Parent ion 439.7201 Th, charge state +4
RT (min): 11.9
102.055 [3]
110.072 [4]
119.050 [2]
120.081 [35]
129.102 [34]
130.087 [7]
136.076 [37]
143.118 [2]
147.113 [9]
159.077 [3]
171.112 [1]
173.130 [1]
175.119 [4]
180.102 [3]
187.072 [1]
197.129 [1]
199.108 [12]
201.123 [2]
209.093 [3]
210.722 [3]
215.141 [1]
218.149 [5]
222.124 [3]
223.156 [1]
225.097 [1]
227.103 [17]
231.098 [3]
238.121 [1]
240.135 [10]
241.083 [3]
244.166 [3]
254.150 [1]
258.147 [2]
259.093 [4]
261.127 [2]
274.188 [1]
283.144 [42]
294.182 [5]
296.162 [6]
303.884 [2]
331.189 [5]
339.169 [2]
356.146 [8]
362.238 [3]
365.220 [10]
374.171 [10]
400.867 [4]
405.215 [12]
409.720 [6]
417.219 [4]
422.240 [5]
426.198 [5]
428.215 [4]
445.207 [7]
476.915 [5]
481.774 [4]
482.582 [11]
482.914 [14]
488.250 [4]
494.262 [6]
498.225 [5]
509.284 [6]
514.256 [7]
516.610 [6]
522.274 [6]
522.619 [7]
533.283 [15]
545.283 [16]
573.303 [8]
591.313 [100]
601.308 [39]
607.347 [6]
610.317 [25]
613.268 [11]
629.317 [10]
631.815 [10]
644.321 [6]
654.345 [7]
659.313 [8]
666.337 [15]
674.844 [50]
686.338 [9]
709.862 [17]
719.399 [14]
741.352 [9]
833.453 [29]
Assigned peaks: 147.113 y1+ +K | 218.149 y2+ +A | 365.220 y3+ +F | 494.262 y4+ +E | 591.313 y5+ +P | 296.162 y5++ | 719.399 y6+ +K | 833.453 y7+ +N | 610.317 y10++ +EEK | 674.844 y11++ +E | 482.582 y12+++ +P | 631.815 b10++ | 129.102 y1-H2O+ | 130.087 y1-NH3+ | 201.123 y2-NH3+ | 573.303 y5-H2O+ | 601.308 y10-H2O++ | 666.337 y11-NH3++ | 283.144 a2+ | 199.108 int PE-CO | 209.093 int PE-H2O | 227.103 int PE | 231.098 int EE-CO | 240.135 int EK-H2O | 241.083 int EE-H2O | 258.147 int EK | 259.093 int EE | 356.146 int PEE | 374.171 int PEF | 445.207 int PEFA | 102.055 imm(E) | 120.081 imm(F) | 136.076 imm(Y) | 482.914 y12+++ isotope
Suggested sequence: FYPEEEKNKPEFAK
Assignment confidence: near certain, 99%
Calculated monoisotopic mass: 1754.8516 Da | Error: -0.1 ppm | Bonds covered: 10 of 13 | Precursor neutral mass: 1754.851 Da

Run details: organism=Polytomella sp. SAG 198.80. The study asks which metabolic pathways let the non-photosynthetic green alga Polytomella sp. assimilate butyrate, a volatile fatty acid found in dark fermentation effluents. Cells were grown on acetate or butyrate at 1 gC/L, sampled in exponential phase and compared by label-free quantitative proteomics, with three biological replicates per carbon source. Sample details: strain: SAG 198.80; material: cells; medium: HBP medium with butyrate (1 gC/L); time: exponential growth phase. Digested with trypsin. Spectrometer: Q Exactive HF.